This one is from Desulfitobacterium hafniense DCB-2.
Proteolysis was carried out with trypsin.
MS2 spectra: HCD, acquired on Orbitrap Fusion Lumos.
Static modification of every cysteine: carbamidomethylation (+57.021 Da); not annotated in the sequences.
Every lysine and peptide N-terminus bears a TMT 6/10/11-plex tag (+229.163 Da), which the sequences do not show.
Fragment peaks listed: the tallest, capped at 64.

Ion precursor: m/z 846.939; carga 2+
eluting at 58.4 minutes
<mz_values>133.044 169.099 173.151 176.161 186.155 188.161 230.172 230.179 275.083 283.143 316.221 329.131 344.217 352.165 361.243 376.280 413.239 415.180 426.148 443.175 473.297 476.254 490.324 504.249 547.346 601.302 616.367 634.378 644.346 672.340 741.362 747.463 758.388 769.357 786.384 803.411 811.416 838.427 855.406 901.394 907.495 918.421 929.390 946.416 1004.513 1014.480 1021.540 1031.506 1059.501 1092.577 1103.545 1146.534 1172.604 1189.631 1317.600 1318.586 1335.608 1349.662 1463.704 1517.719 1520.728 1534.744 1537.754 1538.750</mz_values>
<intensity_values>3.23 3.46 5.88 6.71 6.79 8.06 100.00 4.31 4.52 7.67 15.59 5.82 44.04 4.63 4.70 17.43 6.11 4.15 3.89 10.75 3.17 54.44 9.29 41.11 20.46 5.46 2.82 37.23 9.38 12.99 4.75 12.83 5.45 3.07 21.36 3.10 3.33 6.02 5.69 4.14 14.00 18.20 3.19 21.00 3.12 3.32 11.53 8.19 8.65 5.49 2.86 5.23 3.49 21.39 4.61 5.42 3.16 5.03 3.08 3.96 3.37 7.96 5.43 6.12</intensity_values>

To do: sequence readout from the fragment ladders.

The neutral mass calculated from the precursor m/z 846.939 and charge 2+ is 1691.863 Da.

y series read C-terminus first; origin at water plus a proton (19.018):
y1 376.280: +357.262 = K(+229.16)
y2 490.324: +114.044 = N
y3 547.346: +57.022 = G
y4 634.378: +87.032 = S
y5 747.463: +113.085 = L/I
y6 907.495: +160.032 = C(+57.02)
y7 1021.540: +114.045 = N
y8 1092.577: +71.037 = A
y9 1189.631: +97.054 = P
y10 1349.662: +160.031 = C(+57.02)
From the last y ion up to MH+: 343.21 = N with the terminal +229.16

For the b series, read from the N-terminus and start from a proton (1.007):
b1 344.217: +343.210 = N with the terminal +229.16
b2 504.249: +160.032 = C(+57.02)
b3 601.302: +97.053 = P
b4 672.340: +71.038 = A
b5 786.384: +114.044 = N
b6 946.416: +160.032 = C(+57.02)
b7 1059.501: +113.085 = L/I
b8 1146.534: +87.033 = S
b10 1317.600: +171.066 = a gap that fits G + N (order open)
Subtracting water and the last b ion from MH+: 357.26 = K(+229.16)

NCPANCISGNK is the matched peptide, and its calculated mass is 1691.849 Da. Telling L from I takes more than these masses.

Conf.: high, 99%
Annotation:
ion	m/z
y1	376.28
y2	490.32
y3	547.35
y4	634.38
y5	747.46
y6	907.50
y7	1021.54
y8	1092.58
y9	1189.63
y10	1349.66
b1	344.22
b2	504.25
b3	601.30
b4	672.34
b5	786.38
b6	946.42
b7	1059.50
b8	1146.53
b10	1317.60
y2-17	473.30
y4-18	616.37
y7-17	1004.51
y9-17	1172.60
b5-17	769.36
b6-17	929.39
a1	316.22
a2	476.25
a4	644.35
a5	758.39
a6	918.42
a7	1031.51
p-17^2+	838.43
int(PA)	169.10
int(NC)	275.08
int(PAN)	283.14
int(CPA)	329.13
int(CPAN)	443.18
imm C(cam)	133.04
tag ion	230.17